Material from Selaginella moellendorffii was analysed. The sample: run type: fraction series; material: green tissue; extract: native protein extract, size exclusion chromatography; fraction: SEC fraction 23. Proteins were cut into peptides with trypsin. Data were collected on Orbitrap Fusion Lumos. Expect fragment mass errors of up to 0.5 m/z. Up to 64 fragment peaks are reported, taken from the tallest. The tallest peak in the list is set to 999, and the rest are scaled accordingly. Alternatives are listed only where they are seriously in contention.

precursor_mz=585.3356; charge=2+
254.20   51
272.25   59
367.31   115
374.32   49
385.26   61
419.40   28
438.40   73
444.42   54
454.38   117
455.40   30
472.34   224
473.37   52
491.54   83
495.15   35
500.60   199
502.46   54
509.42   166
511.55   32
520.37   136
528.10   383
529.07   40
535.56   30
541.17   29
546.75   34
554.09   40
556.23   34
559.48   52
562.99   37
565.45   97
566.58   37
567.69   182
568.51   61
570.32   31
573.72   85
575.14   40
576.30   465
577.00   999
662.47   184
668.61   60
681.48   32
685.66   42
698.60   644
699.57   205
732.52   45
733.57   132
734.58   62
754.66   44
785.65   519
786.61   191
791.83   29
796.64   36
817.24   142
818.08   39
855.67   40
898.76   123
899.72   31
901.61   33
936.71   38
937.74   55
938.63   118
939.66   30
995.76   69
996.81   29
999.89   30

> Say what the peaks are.
374.32 y3 +AQR, 502.46 y4 +Q, 698.60 y6 +PV, 785.65 y7 +S, 898.76 y8 +L, 500.60 y9++ +T, 272.25 b3 +GIT, 472.34 b5 +LS, 668.61 b7 +PV, 796.64 b8 +Q, 995.76 b10 +AQ, 681.48 y6-NH3, 491.54 y9-H2O++, 254.20 b3-H2O, 367.31 b4-H2O, 454.38 b5-H2O, 576.30 p-H2O++, 455.40 b5-H2O 13C, 473.37 b5 13C, 699.57 y6 13C, 786.61 y7 13C, 899.72 y8 13C, 996.81 b10 13C

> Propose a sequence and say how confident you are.
GITLSPVQAQR [0.99]

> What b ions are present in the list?
b3, b5, b7, b8 and b10.

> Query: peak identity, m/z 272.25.
The ion b3 accounts for m/z 272.25: the first 3 residues (GIT), charge 1+.